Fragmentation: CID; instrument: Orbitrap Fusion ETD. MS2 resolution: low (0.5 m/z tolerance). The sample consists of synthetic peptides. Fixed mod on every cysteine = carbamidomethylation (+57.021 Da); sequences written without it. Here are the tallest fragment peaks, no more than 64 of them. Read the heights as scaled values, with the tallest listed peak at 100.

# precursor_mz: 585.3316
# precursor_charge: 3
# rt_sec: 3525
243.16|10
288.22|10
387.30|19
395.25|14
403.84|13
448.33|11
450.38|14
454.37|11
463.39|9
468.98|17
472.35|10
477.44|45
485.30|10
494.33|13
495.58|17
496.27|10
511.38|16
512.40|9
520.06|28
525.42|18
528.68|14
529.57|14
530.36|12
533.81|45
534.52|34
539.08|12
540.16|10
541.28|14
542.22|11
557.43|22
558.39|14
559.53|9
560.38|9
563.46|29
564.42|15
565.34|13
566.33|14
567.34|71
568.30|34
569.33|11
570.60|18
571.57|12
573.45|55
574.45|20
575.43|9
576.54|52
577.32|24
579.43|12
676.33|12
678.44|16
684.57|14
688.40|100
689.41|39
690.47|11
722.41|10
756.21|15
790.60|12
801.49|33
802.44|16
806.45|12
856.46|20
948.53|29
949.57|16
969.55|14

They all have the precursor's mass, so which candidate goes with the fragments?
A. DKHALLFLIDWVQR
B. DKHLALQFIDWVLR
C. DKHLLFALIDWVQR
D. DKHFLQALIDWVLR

B = DKHLALQFIDWVLR. Matches (b and y ions) = 5 for A, 17 for B, 4 for C and 12 for D.

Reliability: very high
Fragment assignments: 288.22 = y(2), 387.30 = y(3), 573.45 = y(4), 688.40 = y(5), 801.49 = y(6), 948.53 = y(7), 539.08 = y(8)²⁺, 756.21 = y(12)²⁺, 494.33 = b(4), 678.44 = b(6), 806.45 = b(7), 403.84 = b(7)²⁺, 477.44 = b(8)²⁺, 533.81 = b(9)²⁺, 684.57 = b(11)²⁺, 790.60 = b(13)²⁺, 579.43 = precursor-H2O³⁺, 574.45 = y(4) 13C, 689.41 = y(5) 13C, 802.44 = y(6) 13C, 949.57 = y(7) 13C